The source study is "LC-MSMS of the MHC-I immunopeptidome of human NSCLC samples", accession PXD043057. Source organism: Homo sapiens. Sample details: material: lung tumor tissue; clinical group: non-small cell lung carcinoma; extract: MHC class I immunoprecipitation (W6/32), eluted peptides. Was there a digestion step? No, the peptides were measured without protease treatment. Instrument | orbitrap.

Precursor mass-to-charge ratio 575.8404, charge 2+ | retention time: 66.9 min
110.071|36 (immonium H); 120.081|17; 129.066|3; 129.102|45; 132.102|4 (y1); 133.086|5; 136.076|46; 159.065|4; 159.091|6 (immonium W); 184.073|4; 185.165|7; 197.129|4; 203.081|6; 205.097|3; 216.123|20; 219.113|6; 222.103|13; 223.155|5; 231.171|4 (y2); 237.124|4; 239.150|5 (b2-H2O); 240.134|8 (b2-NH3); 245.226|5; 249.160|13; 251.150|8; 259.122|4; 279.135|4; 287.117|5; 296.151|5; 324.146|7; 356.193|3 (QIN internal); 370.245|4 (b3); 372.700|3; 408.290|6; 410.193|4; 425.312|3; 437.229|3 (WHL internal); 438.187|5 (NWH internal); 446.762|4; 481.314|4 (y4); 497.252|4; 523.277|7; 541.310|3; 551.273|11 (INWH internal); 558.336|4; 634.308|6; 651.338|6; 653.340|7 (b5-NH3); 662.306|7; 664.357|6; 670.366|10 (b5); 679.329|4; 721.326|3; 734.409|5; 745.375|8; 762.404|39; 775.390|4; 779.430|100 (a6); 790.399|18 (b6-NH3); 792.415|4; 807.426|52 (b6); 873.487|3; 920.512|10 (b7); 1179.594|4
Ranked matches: {"KQINWHLVL": "99%"}
Error: +0.3 ppm; Share of listed intensity explained: 44%; Backbone bonds with an ion: 5 of 8; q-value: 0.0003; Source protein: NBAS subunit of NRZ tethering complex (NBAS, A2RRP1); Protein positions: 86-94; Neutral mass: 1149.666 Da; Residues whose order the peaks leave open: K1-I3, N4-W5